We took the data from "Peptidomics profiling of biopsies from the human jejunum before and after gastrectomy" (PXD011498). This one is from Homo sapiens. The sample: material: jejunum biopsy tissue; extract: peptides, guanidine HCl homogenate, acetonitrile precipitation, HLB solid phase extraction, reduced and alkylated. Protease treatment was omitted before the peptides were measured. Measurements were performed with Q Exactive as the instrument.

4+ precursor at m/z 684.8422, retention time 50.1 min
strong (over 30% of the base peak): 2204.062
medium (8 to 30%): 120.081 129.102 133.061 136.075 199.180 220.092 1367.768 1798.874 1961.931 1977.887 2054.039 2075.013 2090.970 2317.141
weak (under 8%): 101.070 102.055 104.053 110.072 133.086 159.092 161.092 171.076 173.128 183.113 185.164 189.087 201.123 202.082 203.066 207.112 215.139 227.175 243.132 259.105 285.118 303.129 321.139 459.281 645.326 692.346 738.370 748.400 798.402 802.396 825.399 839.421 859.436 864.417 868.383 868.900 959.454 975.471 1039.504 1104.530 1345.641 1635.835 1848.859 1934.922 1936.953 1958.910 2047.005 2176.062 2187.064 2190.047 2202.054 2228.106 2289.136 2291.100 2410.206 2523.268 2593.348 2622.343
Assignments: 133.061: y1 +N, 220.092: y2 +S, 321.139: y3 +T, 227.175: b2 +II, 859.436: b8, 864.417: b15(2+), 1798.874: b16 +A, 1961.931: b17 +Y, 2075.013: b18 +L, 692.346: b18(3+), 2204.062: b19 +E, 2317.141: b20 +I, 202.082: y2-H2O, 203.066: y2-NH3, 303.129: y3-H2O, 199.180: a2, 2176.062: a19, 2289.136: a20, 161.092: int. TS-CO, 171.076: int. TS-H2O, 173.128: int. VT-CO, 183.113: int. VT-H2O, 189.087: int. TS, 201.123: int. VT, 215.139: int. LE-CO, 243.132: int. LE, 738.370: int. PHSRPY, 102.055: imm(E), 104.053: imm(M), 110.072: imm(H), 136.075: imm(Y)
Best hit: IIGGTEC(cam)KPHSRPYMAYLEIVTSN, fairly confident
Modified residues: carbamidomethylation on C7 | Monoisotopic mass: 2735.3411 Da | Error: -0.5 ppm | Matched intensity: 58% | Protein's organism: Homo sapiens | Observed mass: 2735.340 Da